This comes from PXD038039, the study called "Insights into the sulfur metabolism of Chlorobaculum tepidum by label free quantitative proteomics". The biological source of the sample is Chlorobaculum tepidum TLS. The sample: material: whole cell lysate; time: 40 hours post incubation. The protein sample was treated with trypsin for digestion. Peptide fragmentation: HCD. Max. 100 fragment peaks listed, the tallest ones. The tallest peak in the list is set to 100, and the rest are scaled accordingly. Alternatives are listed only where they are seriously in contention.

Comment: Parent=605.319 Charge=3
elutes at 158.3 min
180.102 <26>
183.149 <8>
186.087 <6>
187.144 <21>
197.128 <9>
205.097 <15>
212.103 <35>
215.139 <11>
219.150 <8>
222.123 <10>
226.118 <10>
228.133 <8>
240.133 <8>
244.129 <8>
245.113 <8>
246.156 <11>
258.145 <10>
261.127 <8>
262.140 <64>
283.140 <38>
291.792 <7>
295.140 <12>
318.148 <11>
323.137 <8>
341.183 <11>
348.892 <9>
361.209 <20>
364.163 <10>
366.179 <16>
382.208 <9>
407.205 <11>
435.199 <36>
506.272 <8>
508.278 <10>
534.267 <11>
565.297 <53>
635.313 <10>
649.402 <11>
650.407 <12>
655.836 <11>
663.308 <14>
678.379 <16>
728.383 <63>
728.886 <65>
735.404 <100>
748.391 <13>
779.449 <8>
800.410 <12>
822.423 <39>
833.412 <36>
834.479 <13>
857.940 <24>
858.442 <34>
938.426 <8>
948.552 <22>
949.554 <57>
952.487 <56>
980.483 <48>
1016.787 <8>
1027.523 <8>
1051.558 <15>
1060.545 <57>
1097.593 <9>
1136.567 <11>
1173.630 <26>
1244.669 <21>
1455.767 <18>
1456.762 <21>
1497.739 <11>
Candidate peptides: no peptide assigned